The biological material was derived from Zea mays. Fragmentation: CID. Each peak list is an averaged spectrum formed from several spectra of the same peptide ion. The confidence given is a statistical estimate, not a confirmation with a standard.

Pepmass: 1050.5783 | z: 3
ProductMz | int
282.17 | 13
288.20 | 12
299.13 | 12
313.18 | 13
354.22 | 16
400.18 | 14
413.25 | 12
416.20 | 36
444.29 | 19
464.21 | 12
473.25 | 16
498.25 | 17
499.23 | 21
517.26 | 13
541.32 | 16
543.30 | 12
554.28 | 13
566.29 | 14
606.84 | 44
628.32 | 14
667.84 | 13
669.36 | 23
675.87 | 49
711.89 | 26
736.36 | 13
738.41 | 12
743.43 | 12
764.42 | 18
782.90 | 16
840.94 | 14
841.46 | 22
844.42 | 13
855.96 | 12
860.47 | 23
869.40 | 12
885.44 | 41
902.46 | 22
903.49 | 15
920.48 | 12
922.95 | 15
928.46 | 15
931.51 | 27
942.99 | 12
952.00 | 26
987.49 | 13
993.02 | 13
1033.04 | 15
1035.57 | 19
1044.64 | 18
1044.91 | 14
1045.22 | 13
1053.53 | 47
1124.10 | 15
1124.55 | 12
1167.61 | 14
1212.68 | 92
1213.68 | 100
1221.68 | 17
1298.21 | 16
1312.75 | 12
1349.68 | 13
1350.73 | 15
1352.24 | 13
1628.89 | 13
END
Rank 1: WLLQQSEPAIIAATGTGTVPAIATTVDGVLR
Conf.: highly likely
Could also be: -
Modified residues: none
Fragment assignments: 288.20 y2, 444.29 y4, 860.47 y8, 931.51 y9, 1212.68 y12, 606.84 y12++, 413.25 b3, 541.32 b4, 669.36 b5, 885.44 b7, 1053.53 b9, 1350.73 b12, 855.96 y18-H2O++, 1124.10 y24-H2O++, 1044.91 precursor-NH3+++, 1213.68 y12 isotope